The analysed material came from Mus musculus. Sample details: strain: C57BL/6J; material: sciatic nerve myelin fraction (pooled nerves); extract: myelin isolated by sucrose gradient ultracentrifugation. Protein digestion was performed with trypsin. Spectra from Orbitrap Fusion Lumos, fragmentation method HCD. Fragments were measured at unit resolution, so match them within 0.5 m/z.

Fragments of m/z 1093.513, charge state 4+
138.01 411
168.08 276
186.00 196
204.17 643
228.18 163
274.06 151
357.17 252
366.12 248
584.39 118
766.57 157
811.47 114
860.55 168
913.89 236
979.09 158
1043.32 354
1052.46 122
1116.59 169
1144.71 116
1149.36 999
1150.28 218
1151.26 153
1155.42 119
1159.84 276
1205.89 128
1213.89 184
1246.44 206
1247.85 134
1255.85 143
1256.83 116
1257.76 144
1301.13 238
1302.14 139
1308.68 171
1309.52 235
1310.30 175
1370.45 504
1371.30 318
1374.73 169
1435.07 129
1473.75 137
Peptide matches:
- LNEIDFYEAFMEEPMTIPDKPNSEEEIVSFVEEHRR at M+1, about even, 40%
Ion assignments:
| m/z | ion |
|---|---|
| 979.09 | y16++ |
| 1043.32 | y17++ |
| 1149.36 | y19++ |
| 766.57 | y19+++ |
| 1205.89 | y20++ |
| 1370.45 | y23++ |
| 913.89 | y23+++ |
| 1435.07 | y24++ |
| 1116.59 | y28+++ |
| 1213.89 | y30+++ |
| 1301.13 | y32+++ |
| 228.18 | b2 |
| 357.17 | b3 |
| 1255.85 | b21++ or y21++ |